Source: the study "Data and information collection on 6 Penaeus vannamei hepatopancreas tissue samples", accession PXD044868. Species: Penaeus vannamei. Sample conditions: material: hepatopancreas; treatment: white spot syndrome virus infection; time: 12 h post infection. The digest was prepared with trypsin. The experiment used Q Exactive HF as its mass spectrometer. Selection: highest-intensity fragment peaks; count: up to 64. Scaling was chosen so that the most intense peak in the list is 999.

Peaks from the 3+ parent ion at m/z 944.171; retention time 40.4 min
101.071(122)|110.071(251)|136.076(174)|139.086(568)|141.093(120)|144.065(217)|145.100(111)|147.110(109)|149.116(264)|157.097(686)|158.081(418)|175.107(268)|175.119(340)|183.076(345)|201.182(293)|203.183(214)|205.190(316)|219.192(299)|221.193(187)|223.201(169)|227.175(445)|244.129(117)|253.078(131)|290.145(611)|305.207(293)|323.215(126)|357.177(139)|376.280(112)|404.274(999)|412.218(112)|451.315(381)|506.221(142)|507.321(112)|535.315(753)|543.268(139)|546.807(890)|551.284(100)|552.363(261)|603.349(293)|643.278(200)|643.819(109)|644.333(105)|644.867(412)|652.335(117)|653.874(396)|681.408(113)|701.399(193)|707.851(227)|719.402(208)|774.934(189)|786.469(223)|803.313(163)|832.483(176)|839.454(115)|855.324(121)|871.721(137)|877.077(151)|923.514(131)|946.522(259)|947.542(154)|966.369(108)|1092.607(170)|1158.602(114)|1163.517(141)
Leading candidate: (itraq8)-RFQIQDITIEETENQETK(itraq8) 99%
Calculated monoisotopic mass: 2829.4970 Da; Share of listed intensity explained: 24%; Protein match: Spectrin beta chain (C7M84_024728, A0A423U089); Location: 151-168; Organism: Penaeus vannamei; Precursor neutral mass: 2829.491 Da; Peptide ends: one end was not made by the enzyme
Identified fragments:
101.071 imm Q
357.177 internal IQD
451.315 y1
546.807 b6(2+)
552.363 y2
603.349 b7(2+)
644.867 b8-H2O(2+)
653.874 b8(2+)
681.408 y3
719.402 b3-NH3
774.934 b10(2+)
839.454 b11(2+)
923.514 y5
1092.607 b6